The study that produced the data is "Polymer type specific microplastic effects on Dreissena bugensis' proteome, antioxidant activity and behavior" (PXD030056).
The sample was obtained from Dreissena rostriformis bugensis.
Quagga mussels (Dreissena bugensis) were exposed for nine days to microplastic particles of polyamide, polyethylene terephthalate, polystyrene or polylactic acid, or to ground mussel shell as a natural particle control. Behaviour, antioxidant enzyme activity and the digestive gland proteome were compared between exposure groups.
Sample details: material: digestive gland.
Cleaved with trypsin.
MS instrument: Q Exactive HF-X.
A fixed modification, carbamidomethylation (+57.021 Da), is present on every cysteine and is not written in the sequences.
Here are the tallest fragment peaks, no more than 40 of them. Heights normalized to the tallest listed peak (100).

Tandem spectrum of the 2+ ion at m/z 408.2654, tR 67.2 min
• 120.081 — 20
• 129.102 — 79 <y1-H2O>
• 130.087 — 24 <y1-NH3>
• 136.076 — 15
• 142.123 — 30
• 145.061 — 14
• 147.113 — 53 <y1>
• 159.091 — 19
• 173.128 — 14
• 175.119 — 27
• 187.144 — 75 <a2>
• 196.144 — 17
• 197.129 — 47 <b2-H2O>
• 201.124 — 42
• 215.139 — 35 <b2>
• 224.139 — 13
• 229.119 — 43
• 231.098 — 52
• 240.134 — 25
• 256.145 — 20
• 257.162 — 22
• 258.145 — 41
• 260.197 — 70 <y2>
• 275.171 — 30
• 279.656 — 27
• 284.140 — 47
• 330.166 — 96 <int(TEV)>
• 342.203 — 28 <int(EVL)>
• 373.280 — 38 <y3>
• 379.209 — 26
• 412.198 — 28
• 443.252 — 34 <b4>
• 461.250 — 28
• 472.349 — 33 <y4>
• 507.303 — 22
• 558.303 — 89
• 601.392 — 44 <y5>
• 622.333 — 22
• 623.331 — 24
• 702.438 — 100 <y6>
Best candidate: LTEVLLK
Assignment confidence: firm, 99%
Modified residues: none
Monoisotopic mass: 814.5164 Da
Error: -0.2 ppm
Matched intensity: 50%
Bond coverage: 6 of 6
Measured neutral mass: 814.516 Da